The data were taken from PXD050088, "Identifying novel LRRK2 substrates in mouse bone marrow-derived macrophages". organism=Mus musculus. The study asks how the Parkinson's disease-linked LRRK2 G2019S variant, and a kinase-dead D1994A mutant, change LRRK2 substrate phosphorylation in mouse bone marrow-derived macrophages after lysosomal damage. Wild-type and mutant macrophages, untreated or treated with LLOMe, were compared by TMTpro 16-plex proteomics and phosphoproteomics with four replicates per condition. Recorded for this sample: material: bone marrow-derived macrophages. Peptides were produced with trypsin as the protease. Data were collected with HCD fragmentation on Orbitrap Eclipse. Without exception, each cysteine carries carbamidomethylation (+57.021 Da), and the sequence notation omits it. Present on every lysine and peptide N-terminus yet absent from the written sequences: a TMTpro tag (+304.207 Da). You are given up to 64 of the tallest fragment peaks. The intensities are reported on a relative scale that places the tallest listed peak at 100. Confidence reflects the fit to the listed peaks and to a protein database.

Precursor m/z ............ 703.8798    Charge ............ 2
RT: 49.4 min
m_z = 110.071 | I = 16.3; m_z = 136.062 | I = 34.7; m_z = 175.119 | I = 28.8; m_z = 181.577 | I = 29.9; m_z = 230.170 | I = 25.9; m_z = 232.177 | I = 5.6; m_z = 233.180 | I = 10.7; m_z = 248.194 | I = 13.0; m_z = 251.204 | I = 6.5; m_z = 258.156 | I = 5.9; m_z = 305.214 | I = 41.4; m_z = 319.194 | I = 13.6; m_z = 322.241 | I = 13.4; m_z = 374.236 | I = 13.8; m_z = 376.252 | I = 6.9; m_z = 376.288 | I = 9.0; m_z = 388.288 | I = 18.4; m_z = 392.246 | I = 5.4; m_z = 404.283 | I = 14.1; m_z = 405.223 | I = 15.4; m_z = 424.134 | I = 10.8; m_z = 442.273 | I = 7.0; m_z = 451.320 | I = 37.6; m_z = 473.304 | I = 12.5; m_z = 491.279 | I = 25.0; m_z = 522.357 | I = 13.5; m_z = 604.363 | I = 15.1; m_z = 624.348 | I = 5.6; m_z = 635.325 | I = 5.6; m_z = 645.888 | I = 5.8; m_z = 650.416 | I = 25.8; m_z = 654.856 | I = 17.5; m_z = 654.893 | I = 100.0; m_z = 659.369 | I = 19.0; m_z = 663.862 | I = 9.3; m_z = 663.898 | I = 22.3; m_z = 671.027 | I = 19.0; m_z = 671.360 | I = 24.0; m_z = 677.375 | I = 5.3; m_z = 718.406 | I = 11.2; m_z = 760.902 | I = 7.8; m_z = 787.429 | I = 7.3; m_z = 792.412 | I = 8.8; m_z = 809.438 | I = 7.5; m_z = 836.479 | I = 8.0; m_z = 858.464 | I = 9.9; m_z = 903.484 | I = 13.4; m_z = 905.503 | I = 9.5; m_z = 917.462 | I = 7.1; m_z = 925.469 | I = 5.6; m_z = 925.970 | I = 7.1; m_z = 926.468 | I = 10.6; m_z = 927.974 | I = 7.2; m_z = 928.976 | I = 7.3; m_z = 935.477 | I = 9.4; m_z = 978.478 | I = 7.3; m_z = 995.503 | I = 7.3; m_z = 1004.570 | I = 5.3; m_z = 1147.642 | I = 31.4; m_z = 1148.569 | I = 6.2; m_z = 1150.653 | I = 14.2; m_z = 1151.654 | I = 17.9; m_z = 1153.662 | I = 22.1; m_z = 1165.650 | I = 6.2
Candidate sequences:
#1 VS[Phospho]ADGAAK 99%
Elemental formula: C45[13C]14H102N11[15N]4O21P
Mass error: -0.9 ppm
Matched intensity: 32%
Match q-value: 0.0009
From protein: Non-histone chromosomal protein HMG-14 (Hmgn1, P18608)
Residues: 6-13
Organism: Mus musculus
Residues whose order the peaks leave open: A3-D4, G5-A6
What each peak is:
451.32 → y1
522.36 → y2
650.42 → y4
836.48 → y6
404.28 → b1
905.50 → y7-H3PO4
473.30 → b2-H3PO4
659.37 → b4-H3PO4
787.43 → b6-H3PO4
858.46 → b7-H3PO4
376.29 → a1
654.89 → p-H3PO4 2+
305.21 → tag ion